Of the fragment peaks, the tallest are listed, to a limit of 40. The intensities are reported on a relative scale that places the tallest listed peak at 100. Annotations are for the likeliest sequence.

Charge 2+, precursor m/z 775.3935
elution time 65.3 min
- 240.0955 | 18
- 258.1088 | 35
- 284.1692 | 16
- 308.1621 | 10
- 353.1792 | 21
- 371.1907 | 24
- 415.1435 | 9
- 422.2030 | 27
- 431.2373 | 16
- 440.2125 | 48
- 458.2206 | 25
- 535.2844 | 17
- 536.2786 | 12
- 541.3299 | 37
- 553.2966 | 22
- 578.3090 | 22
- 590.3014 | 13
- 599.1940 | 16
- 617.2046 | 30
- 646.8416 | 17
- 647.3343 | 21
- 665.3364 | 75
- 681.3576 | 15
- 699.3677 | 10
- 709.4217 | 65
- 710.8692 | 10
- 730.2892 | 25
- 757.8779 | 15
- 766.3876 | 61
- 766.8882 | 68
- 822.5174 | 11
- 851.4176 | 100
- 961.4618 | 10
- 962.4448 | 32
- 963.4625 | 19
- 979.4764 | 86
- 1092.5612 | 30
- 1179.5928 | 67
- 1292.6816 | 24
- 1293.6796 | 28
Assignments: 284.17 = y2, 431.24 = y3, 578.31 = y4, 665.34 = y5, 851.42 = y6, 979.48 = y7, 1092.56 = y8, 1179.59 = y9, 590.30 = y9^2, 1292.68 = y10, 646.84 = y10^2, 710.87 = y11^2, 258.11 = b2, 371.19 = b3, 458.22 = b4, 699.37 = b6, 647.33 = y5-18, 961.46 = y7-18, 962.44 = y7-17, 240.10 = b2-18, 353.18 = b3-18, 440.21 = b4-18, 553.30 = b5-18, 681.36 = b6-18, 766.39 = precursor-18^2, 766.89 = precursor-17^2, 1293.68 = y10 M+1
Sequence: EQLSIQWSFFHK
Reliability: confident
PTMs: none
Chemical formula: C74H104N18O19
Calculated mass: 1548.7725 Da
Precursor error: -0.0 ppm
Explained intensity: 76%
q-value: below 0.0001
Protein: V-set and immunoglobulin domain-containing protein 1 (VSIG1, Q86XK7)
Residues: 53-64
Taxon: Homo sapiens
Residues whose order the peaks leave open: H11-K12

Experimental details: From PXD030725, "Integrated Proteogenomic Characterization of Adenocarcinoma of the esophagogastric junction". Species sampled: Homo sapiens. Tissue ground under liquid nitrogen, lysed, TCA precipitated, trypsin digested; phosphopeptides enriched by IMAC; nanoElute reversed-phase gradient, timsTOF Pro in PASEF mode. Sample conditions: material: esophagogastric junction tissue. The proteins underwent trypsin digestion.